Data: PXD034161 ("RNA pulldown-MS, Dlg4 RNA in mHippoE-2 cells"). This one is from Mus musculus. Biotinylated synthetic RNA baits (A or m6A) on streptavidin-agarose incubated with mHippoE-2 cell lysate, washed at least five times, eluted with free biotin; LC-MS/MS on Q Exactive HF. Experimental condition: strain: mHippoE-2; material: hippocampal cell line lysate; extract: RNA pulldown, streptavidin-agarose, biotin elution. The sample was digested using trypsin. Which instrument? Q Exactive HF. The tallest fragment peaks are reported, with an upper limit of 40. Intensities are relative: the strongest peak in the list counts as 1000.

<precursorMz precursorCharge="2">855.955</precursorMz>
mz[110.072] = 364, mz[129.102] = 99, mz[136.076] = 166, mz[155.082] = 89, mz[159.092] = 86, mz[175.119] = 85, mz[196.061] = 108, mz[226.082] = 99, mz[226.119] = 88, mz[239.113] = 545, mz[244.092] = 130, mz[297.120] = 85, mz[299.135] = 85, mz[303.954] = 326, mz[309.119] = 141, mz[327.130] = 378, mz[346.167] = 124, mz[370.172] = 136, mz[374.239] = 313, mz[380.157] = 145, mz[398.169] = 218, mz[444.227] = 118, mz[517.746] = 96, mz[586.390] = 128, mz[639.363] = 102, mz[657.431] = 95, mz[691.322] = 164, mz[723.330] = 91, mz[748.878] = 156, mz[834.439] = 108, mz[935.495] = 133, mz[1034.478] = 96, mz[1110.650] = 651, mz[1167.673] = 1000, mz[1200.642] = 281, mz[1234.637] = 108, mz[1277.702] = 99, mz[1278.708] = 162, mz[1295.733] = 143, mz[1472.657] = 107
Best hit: ENTAQGPGAEVALVGGLK
Match confidence: 90%
Formula: C73H123N21O26; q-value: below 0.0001; Protein: Protein angel homolog 2 (Angel2, Q8K1C0); Taxon: Mus musculus; Order taken from the database: E1-N2, T3-A4, P7-V11, L13-V14, G15-K18
Annotation: 129.102 is y1-H2O, 155.082 is internal-GP, 226.082 is b2-H2O, 226.119 is internal-PGA, 244.092 is b2, 327.130 is b3-H2O, 374.239 is y4, 398.169 is b4-H2O, 586.390 is y6, 639.363 is y14-H2O²⁺, 657.431 is y7, 1110.650 is y12, 1167.673 is y13, 1278.708 is y14-NH3, 1295.733 is y14
Apparently also in the isolation window: RGPDHQPVM[Oxidation]PQADALTLFSSPQR (3+), giving 175.119 is y1, 691.322 is b6, 935.495 is y8, 1034.478 is b9, 1234.637 is y11